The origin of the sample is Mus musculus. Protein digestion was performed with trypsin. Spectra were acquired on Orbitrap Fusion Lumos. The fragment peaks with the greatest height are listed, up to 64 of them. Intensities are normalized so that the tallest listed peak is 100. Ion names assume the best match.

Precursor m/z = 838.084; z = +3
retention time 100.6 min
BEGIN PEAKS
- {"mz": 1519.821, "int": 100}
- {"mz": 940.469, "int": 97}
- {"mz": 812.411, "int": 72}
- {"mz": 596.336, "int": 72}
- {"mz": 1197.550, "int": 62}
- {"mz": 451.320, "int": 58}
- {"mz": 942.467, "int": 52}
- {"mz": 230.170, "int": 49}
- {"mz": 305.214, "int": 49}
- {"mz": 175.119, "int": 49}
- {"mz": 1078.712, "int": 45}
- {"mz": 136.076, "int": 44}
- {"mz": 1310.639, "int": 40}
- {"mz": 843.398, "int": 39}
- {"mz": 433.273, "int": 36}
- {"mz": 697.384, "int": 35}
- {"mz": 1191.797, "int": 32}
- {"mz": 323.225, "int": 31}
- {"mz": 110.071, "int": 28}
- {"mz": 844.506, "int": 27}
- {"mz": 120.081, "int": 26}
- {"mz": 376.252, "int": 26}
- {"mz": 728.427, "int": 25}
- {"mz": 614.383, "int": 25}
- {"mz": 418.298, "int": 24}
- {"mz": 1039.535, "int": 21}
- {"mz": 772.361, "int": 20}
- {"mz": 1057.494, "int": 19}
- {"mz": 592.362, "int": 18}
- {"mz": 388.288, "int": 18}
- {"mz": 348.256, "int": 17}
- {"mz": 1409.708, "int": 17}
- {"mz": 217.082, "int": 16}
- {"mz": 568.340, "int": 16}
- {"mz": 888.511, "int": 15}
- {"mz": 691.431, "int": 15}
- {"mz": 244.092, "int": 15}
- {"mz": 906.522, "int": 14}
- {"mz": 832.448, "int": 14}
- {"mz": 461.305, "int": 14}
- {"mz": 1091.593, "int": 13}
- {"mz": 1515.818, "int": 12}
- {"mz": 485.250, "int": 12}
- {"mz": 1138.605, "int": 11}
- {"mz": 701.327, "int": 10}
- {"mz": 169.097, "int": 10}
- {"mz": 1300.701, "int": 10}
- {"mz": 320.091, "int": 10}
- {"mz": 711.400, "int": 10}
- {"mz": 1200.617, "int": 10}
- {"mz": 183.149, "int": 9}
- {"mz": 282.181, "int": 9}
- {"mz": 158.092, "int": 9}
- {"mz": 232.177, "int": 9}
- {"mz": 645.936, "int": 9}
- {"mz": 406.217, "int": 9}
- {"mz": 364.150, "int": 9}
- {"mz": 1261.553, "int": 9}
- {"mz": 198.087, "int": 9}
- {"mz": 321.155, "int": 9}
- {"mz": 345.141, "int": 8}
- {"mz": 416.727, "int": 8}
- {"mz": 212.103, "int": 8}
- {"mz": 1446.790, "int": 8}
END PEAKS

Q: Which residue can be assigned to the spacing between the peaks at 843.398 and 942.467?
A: A residue mass of 99.068, that of valine (V), matches the observed gap of 99.069.

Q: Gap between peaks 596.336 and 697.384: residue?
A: The difference is 101.048, which corresponds to threonine (T), residue mass 101.048.

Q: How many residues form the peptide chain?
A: Peptide length = 20 residues.

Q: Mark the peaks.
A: 120.081: imm(F); 136.076: imm(Y); 158.092: y1-NH3; 175.119: y1; 217.082: int. TD; 244.092: int. DQ; 305.214: tag ion; 320.091: int. GM(ox)D; 321.155: y2-NH3; 345.141: int. TDQ; 348.256: a1; 364.150: int. SEF; 376.252: b1; 433.273: b2; 485.250: y3; 568.340: a3; 596.336: b3; 697.384: b4; 701.327: y5; 772.361: y6; 812.411: b5; 843.398: y7; 940.469: b6; 942.467: y8; 1039.535: b7; 1057.494: y9; 1138.605: b8; 1197.550: y11-CH4SO; 1261.553: y11; 1310.639: y12-CH4SO; 1409.708: y13-CH4SO

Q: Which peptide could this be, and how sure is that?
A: (tmtpro)-AGYTDQVVIGM(ox)DVAASEFYR - firm

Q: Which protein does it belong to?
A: Alpha-enolase (Eno1, P17182), residues 234 to 253.